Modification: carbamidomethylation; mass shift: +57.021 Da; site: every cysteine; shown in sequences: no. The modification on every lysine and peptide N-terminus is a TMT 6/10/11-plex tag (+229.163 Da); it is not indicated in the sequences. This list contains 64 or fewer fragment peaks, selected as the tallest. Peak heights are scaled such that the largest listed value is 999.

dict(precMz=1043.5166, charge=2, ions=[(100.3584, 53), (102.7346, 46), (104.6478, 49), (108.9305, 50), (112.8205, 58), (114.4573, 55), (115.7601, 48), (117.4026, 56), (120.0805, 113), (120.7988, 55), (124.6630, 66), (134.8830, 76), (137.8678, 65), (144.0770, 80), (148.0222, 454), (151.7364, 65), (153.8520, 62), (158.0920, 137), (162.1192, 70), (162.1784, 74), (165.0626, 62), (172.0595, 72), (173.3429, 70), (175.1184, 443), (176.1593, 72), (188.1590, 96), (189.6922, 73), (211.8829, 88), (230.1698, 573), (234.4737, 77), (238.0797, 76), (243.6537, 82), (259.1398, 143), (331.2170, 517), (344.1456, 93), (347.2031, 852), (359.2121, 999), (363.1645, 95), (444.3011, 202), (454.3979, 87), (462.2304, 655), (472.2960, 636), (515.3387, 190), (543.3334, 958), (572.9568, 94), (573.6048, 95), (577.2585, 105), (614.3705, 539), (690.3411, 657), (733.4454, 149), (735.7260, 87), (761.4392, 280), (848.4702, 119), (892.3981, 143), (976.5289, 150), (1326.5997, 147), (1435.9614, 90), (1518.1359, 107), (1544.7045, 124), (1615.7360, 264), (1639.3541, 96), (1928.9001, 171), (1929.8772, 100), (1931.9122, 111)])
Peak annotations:
mz,ion
359.2121,b1
543.3334,b3
347.2031,y3
690.3411,y6
462.2304,y4
472.2960,b2
230.1698,whole tag
614.3705,b4
331.2170,a1
175.1184,y1
761.4392,b5
444.3011,a2
515.3387,a3
976.5289,b7
733.4454,a5
892.3981,y8
259.1398,y2-17
158.0920,y1-17
848.4702,b6
120.0805,immonium F
577.2585,y5
363.1645,internal FSQ
344.1456,internal DLD
Peptide call: ELAAFSQFASDLDDATR 99%
PTMs: only the fixed ones
Chemical formula: C88[13C]4H141N22[15N]O32
Monoisotopic mass: 2085.0218 Da
Precursor mass error: -1.5 ppm
Backbone bonds with an ion: 13 of 16
Precursor neutral mass: 2085.019 Da
Stretches of unproven order: F8-A9, S10-D11, A15-T16

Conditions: Proteolysis was carried out with trypsin. Mass spectrometer used: Orbitrap Fusion Lumos.